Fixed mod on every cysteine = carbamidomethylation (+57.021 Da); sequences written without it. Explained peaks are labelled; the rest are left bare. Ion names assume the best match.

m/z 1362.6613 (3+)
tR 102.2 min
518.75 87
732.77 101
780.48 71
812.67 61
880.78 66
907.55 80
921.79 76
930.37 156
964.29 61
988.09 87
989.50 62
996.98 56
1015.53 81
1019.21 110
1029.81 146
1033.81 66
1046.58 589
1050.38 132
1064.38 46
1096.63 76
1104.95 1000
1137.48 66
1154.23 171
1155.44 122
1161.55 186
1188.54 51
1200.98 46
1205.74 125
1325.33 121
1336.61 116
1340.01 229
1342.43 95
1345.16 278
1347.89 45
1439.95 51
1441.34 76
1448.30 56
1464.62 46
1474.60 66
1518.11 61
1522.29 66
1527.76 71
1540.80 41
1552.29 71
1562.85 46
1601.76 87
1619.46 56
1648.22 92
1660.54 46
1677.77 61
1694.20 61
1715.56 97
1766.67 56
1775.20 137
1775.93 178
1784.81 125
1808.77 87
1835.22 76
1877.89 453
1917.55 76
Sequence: no confident match
Precursor neutral mass: 4084.962 Da

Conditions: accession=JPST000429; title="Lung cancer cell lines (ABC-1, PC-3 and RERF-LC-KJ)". This one is from Homo sapiens. Recorded for this sample: strain: PC-3; material: cells; health: lung adenocarcinoma. The peptides result from digestion with trypsin. The fragmentation method was CID, and the measurements were made on LTQ Orbitrap. Fragment tolerance: 0.5 m/z.